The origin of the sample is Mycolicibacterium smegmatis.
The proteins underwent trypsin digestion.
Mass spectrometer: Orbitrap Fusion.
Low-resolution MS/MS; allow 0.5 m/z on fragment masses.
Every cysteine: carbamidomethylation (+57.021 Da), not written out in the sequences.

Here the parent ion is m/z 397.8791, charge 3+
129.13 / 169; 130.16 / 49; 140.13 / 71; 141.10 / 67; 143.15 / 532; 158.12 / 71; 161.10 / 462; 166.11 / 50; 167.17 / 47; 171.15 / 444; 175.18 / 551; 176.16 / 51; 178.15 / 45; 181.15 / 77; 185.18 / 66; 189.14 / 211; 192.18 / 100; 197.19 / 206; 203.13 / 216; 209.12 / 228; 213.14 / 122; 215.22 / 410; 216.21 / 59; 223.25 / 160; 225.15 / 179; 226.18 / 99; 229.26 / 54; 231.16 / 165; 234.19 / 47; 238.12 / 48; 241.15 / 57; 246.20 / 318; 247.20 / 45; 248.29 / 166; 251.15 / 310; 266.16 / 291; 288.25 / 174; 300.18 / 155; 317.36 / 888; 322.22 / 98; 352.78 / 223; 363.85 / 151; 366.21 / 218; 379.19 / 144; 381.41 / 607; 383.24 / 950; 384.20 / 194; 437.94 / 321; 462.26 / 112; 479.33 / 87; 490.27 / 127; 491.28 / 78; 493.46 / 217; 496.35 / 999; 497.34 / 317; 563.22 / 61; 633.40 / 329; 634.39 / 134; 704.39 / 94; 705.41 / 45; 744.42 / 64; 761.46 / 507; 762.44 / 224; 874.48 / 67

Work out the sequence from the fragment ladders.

From precursor m/z 397.8791 and charge 3+, the neutral mass comes to 1190.615 Da.

y ions, from the C-terminus, starting at water plus a proton (19.018):
y1 175.18: +156.16 = R
y2 246.20: +71.02 = A
y3 383.24: +137.04 = H
y4 496.35: +113.11 = L/I
y5 633.40: +137.05 = H
y6 704.39: +70.99 = A
y7 761.46: +57.07 = G
y8 874.48: +113.02 = L/I
Intact peptide (MH+) less the final y ion: 317.14 = a gap, perhaps M + W

What the steps support is [317.14]LGAHLHAR; they leave the rest open. L stands for leucine or isoleucine, which have the same mass.

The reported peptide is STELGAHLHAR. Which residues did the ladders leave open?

317.14 = STE (calculated 317.122)
Peptide mass: 1190.616 Da (calculated).

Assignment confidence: 99%
Identified fragments: 175.18: y1, 246.20: y2, 383.24: y3, 192.18: y3^2+, 496.35: y4, 633.40: y5, 317.36: y5^2+, 704.39: y6, 352.78: y6^2+, 761.46: y7, 381.41: y7^2+, 874.48: y8, 437.94: y8^2+, 189.14: b2, 158.12: y1-17, 229.26: y2-17, 366.21: y3-17, 479.33: y4-17, 744.42: y7-17, 493.46: y9-18^2+, 171.15: b2-18, 300.18: b3-18, 161.10: a2, 384.20: y3 isotope, 497.34: y4 isotope, 634.39: y5 isotope, 705.41: y6 isotope, 762.44: y7 isotope